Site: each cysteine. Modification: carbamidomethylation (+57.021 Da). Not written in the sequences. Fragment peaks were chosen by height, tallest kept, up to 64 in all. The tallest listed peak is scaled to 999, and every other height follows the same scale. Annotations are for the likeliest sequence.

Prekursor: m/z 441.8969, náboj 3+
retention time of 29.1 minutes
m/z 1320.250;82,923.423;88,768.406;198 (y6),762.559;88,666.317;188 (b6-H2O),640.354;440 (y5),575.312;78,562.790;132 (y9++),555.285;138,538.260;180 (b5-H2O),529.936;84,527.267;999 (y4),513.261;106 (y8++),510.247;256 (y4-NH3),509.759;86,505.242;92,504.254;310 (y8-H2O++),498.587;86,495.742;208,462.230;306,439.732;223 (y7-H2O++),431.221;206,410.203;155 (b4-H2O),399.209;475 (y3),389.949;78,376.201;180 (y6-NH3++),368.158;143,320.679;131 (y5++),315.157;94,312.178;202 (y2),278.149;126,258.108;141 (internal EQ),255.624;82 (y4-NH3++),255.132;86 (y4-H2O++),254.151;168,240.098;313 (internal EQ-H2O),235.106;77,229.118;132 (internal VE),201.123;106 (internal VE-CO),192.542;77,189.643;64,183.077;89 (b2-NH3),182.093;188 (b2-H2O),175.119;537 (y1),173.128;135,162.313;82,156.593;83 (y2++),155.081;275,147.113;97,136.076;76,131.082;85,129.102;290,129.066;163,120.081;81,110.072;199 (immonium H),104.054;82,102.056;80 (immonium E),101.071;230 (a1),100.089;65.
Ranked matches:
1. QAVEQQIQSHR [99%]
Mods: none; Calculated mass: 1322.6691 Da; Error: -0.2 ppm; Matched intensity: 63%; Cleavages seen: 8 of 10; Protein's organism: Mus musculus; Measured neutral mass: 1322.669 Da; Order taken from the database: Q1-A2, E4-Q5

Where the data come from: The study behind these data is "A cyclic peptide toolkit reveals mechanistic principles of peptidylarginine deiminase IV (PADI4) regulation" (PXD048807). organism=Mus musculus. Sample conditions: strain: E14 mouse embryonic stem cells; material: cell lysate; genotype: stable expression of human PADI4; extract: cyclic peptide pull-down. Peptides were generated by digestion with trypsin. Tandem mass spectra were obtained on Q Exactive by means of HCD fragmentation.